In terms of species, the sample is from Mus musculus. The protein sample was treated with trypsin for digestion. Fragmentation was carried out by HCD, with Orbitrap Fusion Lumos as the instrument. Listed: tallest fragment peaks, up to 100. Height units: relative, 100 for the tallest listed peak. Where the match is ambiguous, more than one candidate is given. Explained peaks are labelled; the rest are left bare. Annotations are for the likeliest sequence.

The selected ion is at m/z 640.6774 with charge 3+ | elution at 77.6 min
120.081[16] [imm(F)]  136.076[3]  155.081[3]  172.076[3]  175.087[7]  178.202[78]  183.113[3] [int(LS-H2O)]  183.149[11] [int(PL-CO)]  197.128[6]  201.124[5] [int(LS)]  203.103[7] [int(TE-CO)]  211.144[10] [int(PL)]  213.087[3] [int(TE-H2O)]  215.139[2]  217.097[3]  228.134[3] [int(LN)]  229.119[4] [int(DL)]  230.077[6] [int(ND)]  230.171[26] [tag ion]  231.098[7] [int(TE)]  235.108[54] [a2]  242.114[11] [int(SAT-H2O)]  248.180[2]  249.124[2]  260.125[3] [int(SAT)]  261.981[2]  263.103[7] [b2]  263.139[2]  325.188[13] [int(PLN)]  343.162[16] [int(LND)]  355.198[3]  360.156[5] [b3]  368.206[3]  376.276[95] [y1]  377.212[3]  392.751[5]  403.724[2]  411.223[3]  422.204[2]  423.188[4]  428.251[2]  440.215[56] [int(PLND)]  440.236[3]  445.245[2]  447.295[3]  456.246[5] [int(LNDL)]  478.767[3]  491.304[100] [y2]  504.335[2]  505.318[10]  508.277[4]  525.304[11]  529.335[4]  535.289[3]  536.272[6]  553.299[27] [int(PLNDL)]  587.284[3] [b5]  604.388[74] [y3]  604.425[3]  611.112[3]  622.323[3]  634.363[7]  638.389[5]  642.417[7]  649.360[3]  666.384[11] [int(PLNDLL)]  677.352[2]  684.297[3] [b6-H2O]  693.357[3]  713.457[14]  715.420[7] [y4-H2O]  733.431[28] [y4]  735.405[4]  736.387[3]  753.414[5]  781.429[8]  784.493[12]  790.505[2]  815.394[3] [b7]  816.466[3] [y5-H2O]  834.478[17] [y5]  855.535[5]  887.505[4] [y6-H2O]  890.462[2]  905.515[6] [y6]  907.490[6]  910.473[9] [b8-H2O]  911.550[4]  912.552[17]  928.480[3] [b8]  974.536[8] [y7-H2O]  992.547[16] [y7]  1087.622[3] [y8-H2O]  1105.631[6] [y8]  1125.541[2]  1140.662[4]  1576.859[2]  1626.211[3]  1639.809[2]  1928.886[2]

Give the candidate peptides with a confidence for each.
#1 DFPLNDLLSATELDK[+229.1629] (99%)

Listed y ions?
y1, y2, y3, y4, y5, y6, y7 and y8.

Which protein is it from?
Cytoplasmic dynein 1 heavy chain 1 (Dync1h1, Q9JHU4), residues 336 to 350.

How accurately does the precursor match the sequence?
Computed m/z 640.6770, giving +0.7 ppm error.